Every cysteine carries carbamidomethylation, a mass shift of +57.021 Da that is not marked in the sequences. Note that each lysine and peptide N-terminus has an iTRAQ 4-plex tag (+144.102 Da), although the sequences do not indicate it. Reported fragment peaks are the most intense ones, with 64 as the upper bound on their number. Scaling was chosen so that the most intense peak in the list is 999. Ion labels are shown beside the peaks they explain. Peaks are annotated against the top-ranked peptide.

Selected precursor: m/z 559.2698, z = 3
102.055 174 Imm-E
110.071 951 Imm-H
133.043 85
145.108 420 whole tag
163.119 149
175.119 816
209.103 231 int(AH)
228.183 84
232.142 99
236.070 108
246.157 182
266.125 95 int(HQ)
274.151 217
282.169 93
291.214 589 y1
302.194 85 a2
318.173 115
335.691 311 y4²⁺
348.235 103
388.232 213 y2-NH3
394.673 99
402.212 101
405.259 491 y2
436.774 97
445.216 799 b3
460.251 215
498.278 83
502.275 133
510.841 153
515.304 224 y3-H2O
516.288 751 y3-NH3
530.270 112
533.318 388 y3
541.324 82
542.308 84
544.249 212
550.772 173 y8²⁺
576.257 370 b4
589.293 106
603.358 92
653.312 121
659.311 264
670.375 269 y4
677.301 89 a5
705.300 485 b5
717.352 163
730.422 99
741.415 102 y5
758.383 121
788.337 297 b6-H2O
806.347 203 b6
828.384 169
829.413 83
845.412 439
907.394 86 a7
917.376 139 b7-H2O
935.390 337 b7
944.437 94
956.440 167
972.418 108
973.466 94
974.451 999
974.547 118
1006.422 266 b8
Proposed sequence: GQDMETEAHQNK - 99%
Modifications: only the fixed ones
Formula: C62[13C]6H110N20[15N]2O25S
Calculated mass: 1674.7875 Da
Precursor error: +0.0 ppm
Intensity explained: 56%
Cleavages seen: 9 of 11
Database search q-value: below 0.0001
Protein's organism: Mus musculus
Measured neutral mass: 1674.788 Da
Residues whose order the peaks leave open: G1-D3

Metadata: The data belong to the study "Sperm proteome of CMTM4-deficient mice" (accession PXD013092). Species of origin: Mus musculus. Sample details: material: sperm; itraq mix: Cmtm4 knockout and wild type. For digestion, trypsin was used. Spectra from Q Exactive.